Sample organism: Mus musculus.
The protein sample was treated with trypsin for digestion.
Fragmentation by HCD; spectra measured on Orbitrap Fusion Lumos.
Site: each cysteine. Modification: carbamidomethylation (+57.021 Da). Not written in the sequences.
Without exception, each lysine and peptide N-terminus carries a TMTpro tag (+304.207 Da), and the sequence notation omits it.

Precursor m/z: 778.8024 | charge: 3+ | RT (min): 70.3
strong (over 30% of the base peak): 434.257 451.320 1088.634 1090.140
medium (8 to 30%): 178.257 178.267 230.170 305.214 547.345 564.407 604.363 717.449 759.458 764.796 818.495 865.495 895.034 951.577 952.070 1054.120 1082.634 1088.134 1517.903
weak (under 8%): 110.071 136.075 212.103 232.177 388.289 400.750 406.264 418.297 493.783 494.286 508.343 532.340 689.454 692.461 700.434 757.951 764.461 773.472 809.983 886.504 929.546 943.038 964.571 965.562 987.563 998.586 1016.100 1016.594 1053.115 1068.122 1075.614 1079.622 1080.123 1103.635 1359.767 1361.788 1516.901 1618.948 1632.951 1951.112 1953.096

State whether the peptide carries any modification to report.
No.

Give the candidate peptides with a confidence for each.
ELGITPTIIRDEQLK (confident)

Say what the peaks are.
* 451.320 = y(1)
* 564.407 = y(2)
* 692.461 = y(3)
* 1516.901 = y(10)
* 434.257 = b(1)
* 547.345 = b(2)
* 604.363 = b(3)
* 717.449 = b(4)
* 818.495 = b(5)
* 1016.594 = b(7)
* 1075.614 = y(6)-NH3
* 998.586 = b(7)-H2O
* 406.264 = a(1)
* 689.454 = a(4)
* 305.214 = intact tag
* 1517.903 = y(10) iso1

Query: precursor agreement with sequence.
Taking 778.8011 as the calculated m/z, the error equals +1.6 ppm.

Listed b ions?
b1, b2, b3, b4, b5 and b7.